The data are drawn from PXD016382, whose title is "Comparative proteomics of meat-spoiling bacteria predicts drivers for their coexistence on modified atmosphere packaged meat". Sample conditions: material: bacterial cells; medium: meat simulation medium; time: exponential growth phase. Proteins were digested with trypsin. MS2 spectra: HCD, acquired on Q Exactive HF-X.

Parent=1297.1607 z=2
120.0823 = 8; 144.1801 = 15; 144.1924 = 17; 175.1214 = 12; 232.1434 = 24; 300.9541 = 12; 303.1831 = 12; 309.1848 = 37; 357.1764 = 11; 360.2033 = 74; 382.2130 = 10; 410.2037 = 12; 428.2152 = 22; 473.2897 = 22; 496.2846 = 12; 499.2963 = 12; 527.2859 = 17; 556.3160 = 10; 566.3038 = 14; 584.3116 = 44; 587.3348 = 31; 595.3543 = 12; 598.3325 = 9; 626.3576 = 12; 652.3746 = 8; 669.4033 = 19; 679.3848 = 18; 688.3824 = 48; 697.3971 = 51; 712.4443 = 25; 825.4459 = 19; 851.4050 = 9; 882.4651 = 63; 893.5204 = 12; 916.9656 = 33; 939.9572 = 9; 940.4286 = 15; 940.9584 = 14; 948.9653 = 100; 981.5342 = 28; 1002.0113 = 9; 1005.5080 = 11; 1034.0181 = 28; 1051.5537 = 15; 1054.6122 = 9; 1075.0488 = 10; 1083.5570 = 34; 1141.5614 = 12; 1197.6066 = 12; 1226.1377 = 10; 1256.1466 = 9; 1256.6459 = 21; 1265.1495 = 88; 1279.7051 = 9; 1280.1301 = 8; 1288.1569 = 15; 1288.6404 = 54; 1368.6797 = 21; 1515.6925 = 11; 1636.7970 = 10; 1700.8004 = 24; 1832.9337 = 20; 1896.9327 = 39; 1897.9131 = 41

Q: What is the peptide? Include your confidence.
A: AAGLDVGLPVGQM[+15.9949]GNSEVGHTNIGAGR 0.99

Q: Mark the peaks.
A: 175.1214 (y1) | 232.1434 (y2) | 303.1831 (y3) | 360.2033 (y4) | 382.2130 (int. PVGQ) | 428.2152 (b5) | 473.2897 (y5) | 499.2963 (a6) | 527.2859 (b6) | 556.3160 (a7) | 566.3038 (b7-H2O) | 584.3116 (b7) | 587.3348 (y6) | 669.4033 (a8) | 679.3848 (b8-H2O) | 688.3824 (y7) | 697.3971 (b8) | 825.4459 (y8) | 882.4651 (y9) | 893.5204 (b10) | 916.9656 (y19-CH4SO^2) | 939.9572 (y19-H2O^2) | 948.9653 (y19^2) | 981.5342 (y10) | 1005.5080 (y20^2) | 1034.0181 (y21^2) | 1051.5537 (y22-CH4SO^2) | 1075.0488 (y22-NH3^2) | 1083.5570 (y22^2) | 1197.6066 (y12) | 1288.1569 (precursor-H2O^2) | 1288.6404 (precursor-NH3^2) | 1368.6797 (y14) | 1636.7970 (y17-CH4SO) | 1700.8004 (y17) | 1832.9337 (y19-CH4SO) | 1896.9327 (y19)

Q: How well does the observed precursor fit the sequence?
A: m/z calculated: 1297.1430. Resulting error: +13.6 ppm.

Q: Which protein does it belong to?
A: 2,3-bisphosphoglycerate-independent phosphoglycerate mutase (gpmI, A0AAW9K1F3, Carnobacterium maltaromaticum), residues 47 to 73.

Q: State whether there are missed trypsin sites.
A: It has none.